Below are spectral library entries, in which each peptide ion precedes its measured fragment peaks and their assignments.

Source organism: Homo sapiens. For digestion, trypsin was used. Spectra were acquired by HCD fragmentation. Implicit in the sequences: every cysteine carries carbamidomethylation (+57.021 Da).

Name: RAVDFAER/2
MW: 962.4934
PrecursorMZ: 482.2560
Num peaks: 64
101.072 14
102.055 30 immonium E
110.072 21
112.088 19 immonium R-NH3
120.081 19 immonium F
120.561 10
129.103 40
136.076 34
143.118 56
147.113 15
157.109 12 y1-H2O
158.093 16 y1-NH3
166.050 15
171.113 32
173.128 15
175.119 100 y1
178.054 71
183.076 23
200.103 33
203.633 46
210.026 53
226.082 21
226.119 10
244.094 10
245.077 17
252.172 13
265.119 17
271.013 12
293.112 12
302.204 15
302.222 15
303.159 34
304.927 22
341.110 12
347.946 16
354.177 12
383.203 10
388.687 17
408.139 15
408.224 21
425.215 13 b4-NH3
436.216 13
437.251 15
442.241 86 b4
454.278 47
465.246 15
473.741 88 parent-NH3++
505.246 10 y4-NH3
508.255 19
522.268 89 y4
537.277 18
541.309 24
580.282 19
589.308 23 b5
595.795 13
605.307 24
660.347 23 b6
666.319 30
761.395 16 a7
777.349 14
789.388 51 b7
793.368 34
807.397 25 y7
904.450 20
Probability: 98%

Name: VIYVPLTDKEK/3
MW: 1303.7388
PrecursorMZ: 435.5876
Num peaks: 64
100.113 23
102.056 14 immonium E
110.072 11
120.081 43
129.103 19 y1-H2O
130.087 10 y1-NH3
136.076 57 immonium Y
143.118 10
147.113 12 y1
159.092 6
171.113 8
173.129 6
175.119 16
178.053 7
183.149 16 int(PL-CO)
185.165 93 a2
197.129 6 int(VP)
201.124 7
204.416 12
208.953 6
210.950 17
211.144 9 int(PL)
213.160 19 b2
235.144 76 int(YV-CO)
249.160 17 int(IY-CO)
254.151 7
263.139 17 int(YV)
277.155 25 int(IY)
288.065 5
296.137 5
302.204 5
316.674 7
338.183 10
376.223 6 b3
385.256 9
404.250 9 y3
406.729 15 y7-H2O++
415.735 100 y7++
427.220 7 int(PLTD)
427.280 8
429.188 11
437.251 12
498.341 18
508.289 14
519.278 6 y4
542.271 19
555.315 7 int(PLTDK)
597.408 6
620.325 34 y5
630.419 8
632.340 12
633.345 13
637.332 13
660.382 11
666.346 8
671.317 9
689.361 7
698.455 10
733.410 17 y6
743.443 27
769.497 6
800.361 5
812.450 7 y7-H2O
830.463 92 y7
Probability: 99%